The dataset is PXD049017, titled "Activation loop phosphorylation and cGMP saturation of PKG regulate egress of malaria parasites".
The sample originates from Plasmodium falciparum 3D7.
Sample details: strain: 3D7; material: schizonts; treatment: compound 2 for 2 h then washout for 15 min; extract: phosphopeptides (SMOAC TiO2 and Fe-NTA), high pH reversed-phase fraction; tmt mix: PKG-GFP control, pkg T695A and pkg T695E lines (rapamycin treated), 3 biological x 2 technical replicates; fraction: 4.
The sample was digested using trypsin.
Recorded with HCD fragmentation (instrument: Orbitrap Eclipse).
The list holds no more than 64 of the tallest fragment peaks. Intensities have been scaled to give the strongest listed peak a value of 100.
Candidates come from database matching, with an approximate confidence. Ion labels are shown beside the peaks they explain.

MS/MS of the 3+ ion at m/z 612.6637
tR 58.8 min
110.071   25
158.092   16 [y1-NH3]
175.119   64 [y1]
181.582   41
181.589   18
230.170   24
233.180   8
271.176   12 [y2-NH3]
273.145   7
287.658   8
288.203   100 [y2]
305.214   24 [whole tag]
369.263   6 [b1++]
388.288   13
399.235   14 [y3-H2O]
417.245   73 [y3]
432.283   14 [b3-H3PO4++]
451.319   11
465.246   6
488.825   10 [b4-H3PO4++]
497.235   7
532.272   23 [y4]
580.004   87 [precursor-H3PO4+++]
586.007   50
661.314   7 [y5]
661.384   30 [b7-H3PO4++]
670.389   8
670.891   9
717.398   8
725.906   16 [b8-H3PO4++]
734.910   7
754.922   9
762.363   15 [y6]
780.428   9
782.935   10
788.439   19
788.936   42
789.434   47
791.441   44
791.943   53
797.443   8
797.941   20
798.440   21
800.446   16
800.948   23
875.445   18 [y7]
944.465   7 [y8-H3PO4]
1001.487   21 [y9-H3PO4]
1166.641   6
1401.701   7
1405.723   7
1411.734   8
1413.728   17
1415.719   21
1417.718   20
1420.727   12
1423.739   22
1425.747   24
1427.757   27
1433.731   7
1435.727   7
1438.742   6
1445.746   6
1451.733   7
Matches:
* [TMTpro]-K[TMTpro]GS[Phospho]ITEDELR, probability 99%
Chemical formula: C63[13C]14H133N16[15N]4O28P
Calculated monoisotopic mass: 1834.9687 Da
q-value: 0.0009
Source protein: Surface protein P113 (P113, Q8ILP3)
Organism: Plasmodium falciparum
Neutral mass: 1834.969 Da
Order not shown by the fragments: G2-S3